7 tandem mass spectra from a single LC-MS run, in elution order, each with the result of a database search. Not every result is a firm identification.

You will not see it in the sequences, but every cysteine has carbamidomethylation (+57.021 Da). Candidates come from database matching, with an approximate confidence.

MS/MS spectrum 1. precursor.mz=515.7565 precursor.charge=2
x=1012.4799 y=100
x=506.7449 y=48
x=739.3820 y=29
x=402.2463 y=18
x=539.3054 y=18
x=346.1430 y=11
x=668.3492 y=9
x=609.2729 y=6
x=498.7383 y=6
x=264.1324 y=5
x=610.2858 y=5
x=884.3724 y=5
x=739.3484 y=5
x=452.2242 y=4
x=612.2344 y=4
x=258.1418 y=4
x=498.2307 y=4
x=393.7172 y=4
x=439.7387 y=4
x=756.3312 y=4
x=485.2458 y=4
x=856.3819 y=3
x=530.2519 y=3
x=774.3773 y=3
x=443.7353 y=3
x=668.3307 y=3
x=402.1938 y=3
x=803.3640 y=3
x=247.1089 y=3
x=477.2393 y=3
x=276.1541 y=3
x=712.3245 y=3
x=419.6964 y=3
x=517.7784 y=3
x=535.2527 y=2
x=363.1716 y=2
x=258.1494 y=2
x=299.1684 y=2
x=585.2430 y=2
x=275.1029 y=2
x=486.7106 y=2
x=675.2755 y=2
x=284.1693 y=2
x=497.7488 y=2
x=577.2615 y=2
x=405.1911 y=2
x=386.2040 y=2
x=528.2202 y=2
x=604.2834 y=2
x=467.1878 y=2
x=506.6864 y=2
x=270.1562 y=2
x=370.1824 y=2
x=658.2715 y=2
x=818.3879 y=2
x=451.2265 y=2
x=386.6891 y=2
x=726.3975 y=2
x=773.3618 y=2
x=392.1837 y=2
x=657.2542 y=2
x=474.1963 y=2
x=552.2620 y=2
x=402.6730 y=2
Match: QYAEHLNR
ID confidence: 0.99
Molecular formula: C44H67N15O14; Bond coverage: 4 of 7; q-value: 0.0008; Protein: Protein transport protein BOS1 (BOS1, P25385); Residues: 50-57; Order not shown by the fragments: Q1-Y2, L6-R8
Assigned peaks: 264.1324 is a2, 270.1562 is y4++, 275.1029 is b2-NH3, 346.1430 is b3-NH3, 363.1716 is b3, 402.2463 is y3, 419.6964 is b7-H2O++, 474.1963 is b4-H2O, 539.3054 is y4, 612.2344 is b5-NH3, 668.3492 is y5, 739.3820 is y6

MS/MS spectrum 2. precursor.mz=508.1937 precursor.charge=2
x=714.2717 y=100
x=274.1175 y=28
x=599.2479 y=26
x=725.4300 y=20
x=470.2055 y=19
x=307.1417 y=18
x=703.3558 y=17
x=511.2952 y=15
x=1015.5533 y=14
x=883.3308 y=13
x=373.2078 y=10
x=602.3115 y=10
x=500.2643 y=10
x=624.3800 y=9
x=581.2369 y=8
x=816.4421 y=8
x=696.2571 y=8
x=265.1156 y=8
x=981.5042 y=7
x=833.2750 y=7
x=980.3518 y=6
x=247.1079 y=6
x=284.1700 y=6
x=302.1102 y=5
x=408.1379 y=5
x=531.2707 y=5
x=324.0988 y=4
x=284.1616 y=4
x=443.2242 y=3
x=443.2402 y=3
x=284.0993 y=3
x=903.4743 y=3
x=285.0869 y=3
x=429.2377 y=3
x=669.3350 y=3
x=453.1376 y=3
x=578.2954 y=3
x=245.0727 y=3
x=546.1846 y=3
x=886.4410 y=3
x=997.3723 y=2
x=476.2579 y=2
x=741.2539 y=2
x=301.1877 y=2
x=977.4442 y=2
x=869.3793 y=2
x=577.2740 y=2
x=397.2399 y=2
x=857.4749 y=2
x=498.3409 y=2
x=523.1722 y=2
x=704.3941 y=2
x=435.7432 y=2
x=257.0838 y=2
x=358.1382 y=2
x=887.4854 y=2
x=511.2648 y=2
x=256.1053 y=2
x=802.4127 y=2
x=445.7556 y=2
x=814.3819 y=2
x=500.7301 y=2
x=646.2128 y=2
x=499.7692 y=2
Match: DWDEYCK
ID confidence: 0.95
Molecular formula: C44H58N10O16S; Bond coverage: 4 of 6; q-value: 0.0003; Protein: Delta(24(24(1)))-sterol reductase ERG4 (ERG4, P25340); Residues: 456-462; Order not shown by the fragments: D1-W2, C6-K7
Assigned peaks: 274.1175 is a2, 284.0993 is b2-H2O, 302.1102 is b2, 307.1417 is y2, 324.0988 is int YC, 408.1379 is int DEY, 470.2055 is y3, 546.1846 is b4, 581.2369 is y4-H2O, 599.2479 is y4, 696.2571 is y5-H2O, 714.2717 is y5, 883.3308 is y6-NH3

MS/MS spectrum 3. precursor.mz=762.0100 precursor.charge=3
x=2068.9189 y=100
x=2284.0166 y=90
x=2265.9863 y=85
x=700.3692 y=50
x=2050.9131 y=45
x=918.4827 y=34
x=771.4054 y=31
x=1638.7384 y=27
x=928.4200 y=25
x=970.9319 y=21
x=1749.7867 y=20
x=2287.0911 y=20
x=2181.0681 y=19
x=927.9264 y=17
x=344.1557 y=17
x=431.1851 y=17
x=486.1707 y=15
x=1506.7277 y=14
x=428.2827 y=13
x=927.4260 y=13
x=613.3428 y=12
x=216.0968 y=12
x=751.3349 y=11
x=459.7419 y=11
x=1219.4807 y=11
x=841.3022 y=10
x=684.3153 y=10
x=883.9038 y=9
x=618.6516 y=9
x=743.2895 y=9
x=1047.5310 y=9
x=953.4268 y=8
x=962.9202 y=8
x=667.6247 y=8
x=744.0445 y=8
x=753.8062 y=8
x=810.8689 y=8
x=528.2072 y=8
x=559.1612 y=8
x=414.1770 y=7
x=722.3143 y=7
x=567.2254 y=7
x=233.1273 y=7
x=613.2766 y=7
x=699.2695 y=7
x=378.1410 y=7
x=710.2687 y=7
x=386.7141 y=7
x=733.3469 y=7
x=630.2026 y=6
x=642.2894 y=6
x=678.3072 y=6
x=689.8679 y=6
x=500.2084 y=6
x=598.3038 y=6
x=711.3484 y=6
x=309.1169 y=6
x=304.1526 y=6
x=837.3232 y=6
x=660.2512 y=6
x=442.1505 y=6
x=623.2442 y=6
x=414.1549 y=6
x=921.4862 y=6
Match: SQQSSQDNTNFEFASSTLHR
ID confidence: 0.99
Molecular formula: C94H142N30O37; Bond coverage: 10 of 19; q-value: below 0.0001; Protein: SAGA complex subunit SPT3 (SPT3, P06844); Residues: 266-285; Order not shown by the fragments: S1-Q2, D7-F11, S16-R20
Assigned peaks: 216.0968 is b2, 344.1557 is b3, 414.1549 is b4-NH3, 431.1851 is b4, 459.7419 is y8++, 500.2084 is b5-H2O, 613.3428 is y5, 700.3692 is y6, 743.2895 is b7-H2O, 771.4054 is y7, 810.8689 is y14-H2O++, 883.9038 is y15++, 918.4827 is y8, 927.4260 is y16++, 927.9264 is y16++ iso1, 928.4200 is y16++ iso2, 970.9319 is y17++, 1047.5310 is y9, 1219.4807 is b11-H2O, 1638.7384 is y14, 1749.7867 is y15-NH3, 2050.9131 is y18-H2O, 2068.9189 is y18, 2284.0166 is precursor

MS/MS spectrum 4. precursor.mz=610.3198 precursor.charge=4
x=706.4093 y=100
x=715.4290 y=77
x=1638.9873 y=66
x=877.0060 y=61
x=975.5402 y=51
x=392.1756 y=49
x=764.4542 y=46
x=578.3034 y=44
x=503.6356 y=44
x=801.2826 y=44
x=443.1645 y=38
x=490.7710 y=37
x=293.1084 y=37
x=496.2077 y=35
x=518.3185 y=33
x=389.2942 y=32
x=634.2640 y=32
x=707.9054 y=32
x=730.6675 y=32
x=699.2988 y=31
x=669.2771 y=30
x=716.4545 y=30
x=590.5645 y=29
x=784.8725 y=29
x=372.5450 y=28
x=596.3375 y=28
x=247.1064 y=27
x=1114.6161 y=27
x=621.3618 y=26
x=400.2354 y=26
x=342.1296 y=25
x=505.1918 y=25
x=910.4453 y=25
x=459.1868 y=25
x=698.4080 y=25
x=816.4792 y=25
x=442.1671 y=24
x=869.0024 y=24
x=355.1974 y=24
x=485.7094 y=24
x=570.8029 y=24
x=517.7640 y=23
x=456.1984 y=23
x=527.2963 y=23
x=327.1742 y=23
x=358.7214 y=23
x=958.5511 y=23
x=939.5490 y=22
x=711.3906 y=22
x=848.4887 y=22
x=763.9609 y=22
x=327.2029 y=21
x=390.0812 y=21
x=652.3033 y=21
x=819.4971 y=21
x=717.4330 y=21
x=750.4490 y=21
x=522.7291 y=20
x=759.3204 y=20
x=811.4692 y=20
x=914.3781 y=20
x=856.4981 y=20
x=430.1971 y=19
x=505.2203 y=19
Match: ETEYYDILGIKPEATPTEIKK
ID confidence: 0.90
Molecular formula: C111H176N24O37; Bond coverage: 8 of 20; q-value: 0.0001; Protein: Protein CAJ1 (CAJ1, P39101); Residues: 4-24; Order not shown by the fragments: E1-Y4, G9-I10, K11-A14, P16-K21
Assigned peaks: 342.1296 is b3-H2O, 355.1974 is int KPE, 400.2354 is y7-NH3++, 505.1918 is b4-H2O, 621.3618 is y11++, 698.4080 is y6-NH3, 706.4093 is y13++, 715.4290 is y6, 801.2826 is b6, 816.4792 is y7, 819.4971 is y15++, 877.0060 is y16++, 914.3781 is b7, 958.5511 is y17++

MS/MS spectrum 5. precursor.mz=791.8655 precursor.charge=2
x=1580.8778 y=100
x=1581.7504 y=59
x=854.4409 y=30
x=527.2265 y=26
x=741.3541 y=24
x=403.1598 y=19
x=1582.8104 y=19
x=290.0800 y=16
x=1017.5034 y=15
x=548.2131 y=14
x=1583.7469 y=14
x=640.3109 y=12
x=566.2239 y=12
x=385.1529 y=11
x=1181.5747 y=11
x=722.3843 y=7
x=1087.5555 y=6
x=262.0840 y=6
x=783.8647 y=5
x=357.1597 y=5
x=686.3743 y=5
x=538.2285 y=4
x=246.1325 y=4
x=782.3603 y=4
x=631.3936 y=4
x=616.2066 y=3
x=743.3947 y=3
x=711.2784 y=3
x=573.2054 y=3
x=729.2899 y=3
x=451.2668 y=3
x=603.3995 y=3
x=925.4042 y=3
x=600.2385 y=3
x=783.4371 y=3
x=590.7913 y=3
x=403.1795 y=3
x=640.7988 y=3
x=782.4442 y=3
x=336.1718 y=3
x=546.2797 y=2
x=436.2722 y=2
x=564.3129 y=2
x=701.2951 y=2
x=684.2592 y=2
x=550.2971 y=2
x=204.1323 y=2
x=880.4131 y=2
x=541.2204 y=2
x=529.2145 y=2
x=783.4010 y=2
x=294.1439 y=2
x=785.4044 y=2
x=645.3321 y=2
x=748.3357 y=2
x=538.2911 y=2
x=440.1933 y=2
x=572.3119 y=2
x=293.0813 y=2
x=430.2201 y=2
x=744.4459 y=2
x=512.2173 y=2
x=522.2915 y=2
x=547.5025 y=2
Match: ECLYYLTIGCYK
ID confidence: 0.99
Molecular formula: C72H107N15O21S2; Bond coverage: 7 of 11; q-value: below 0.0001; Protein: Mitochondrial fission 1 protein (FIS1, P40515); Residues: 78-89; Order not shown by the fragments: E1-C2, G9-K12
Assigned peaks: 262.0840 is a2, 290.0800 is b2, 385.1529 is b3-H2O, 403.1598 is b3, 527.2265 is y4, 538.2285 is a4, 548.2131 is b4-H2O, 566.2239 is b4, 590.7913 is y9++, 640.3109 is y5, 701.2951 is a5, 711.2784 is b5-H2O, 729.2899 is b5, 741.3541 is y6, 854.4409 is y7, 925.4042 is b7-H2O, 1017.5034 is y8

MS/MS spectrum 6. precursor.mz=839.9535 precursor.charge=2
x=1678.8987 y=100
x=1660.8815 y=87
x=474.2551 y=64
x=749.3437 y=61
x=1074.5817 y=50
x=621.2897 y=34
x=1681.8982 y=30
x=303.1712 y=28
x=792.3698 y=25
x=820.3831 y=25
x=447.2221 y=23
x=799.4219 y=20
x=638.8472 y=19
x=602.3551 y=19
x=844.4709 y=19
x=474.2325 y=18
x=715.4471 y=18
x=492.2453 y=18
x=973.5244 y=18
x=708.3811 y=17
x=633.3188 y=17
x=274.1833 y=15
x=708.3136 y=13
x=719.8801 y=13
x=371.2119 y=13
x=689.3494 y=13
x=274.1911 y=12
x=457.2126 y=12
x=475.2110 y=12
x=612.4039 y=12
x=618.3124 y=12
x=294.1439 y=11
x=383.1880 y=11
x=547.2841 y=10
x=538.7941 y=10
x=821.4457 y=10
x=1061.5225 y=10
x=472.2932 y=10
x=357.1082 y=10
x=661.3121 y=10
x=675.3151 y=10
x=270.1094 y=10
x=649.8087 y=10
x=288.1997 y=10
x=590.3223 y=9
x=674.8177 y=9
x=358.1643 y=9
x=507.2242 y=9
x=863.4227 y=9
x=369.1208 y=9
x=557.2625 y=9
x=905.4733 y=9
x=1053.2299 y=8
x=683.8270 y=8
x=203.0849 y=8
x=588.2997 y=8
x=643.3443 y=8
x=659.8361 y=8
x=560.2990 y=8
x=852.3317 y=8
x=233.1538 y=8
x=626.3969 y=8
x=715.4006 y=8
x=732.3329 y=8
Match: QISYITEELTNIVR
ID confidence: 0.90
Molecular formula: C74H123N19O25; Bond coverage: 6 of 13; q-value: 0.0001; Protein: Midasin (MDN1, Q12019); Residues: 2101-2114; Order not shown by the fragments: Q1-Y4, T10-I12, V13-R14
Assigned peaks: 274.1911 is y2, 474.2325 is b4-H2O, 475.2110 is b4-NH3, 492.2453 is b4, 588.2997 is b5-NH3, 602.3551 is y5, 689.3494 is b6-NH3, 715.4471 is y6, 973.5244 is y8, 1074.5817 is y9, 1678.8987 is precursor

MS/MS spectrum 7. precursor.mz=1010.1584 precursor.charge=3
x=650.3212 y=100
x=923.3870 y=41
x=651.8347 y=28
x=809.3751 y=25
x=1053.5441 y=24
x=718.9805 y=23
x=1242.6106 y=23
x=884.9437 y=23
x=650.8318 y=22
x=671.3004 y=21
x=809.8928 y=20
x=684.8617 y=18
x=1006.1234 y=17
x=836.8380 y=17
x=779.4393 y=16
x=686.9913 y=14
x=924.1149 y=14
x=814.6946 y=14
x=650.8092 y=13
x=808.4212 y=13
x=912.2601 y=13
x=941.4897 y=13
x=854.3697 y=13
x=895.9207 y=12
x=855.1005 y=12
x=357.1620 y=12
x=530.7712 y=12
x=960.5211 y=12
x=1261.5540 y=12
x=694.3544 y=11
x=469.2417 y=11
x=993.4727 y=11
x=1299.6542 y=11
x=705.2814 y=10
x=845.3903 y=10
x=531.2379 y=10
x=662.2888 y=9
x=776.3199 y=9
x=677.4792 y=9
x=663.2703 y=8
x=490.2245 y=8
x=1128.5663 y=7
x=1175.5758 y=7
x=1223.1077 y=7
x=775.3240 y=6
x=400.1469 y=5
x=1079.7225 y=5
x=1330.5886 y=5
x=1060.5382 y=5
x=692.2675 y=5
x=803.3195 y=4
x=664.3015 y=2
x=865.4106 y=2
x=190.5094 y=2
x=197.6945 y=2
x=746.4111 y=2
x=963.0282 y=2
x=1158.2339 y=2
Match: SDSQLMNFPQLPSNGIPQDDVIEELNK
ID confidence: 0.60
Assigned peaks: 400.1469 is b4-H2O, 531.2379 is b5, 650.3212 is y11++, 776.3199 is b7, 923.3870 is b8, 941.4897 is y8-H2O, 1175.5758 is y21-NH3++

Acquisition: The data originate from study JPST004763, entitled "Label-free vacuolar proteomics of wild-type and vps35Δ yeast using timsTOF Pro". The sample comes from Saccharomyces cerevisiae. Sample conditions: strain: BY4741; material: isolated vacuoles; genotype: vps35 deletion; time: stationary phase. Proteolysis was carried out with trypsin. Instrument | timsTOF Pro.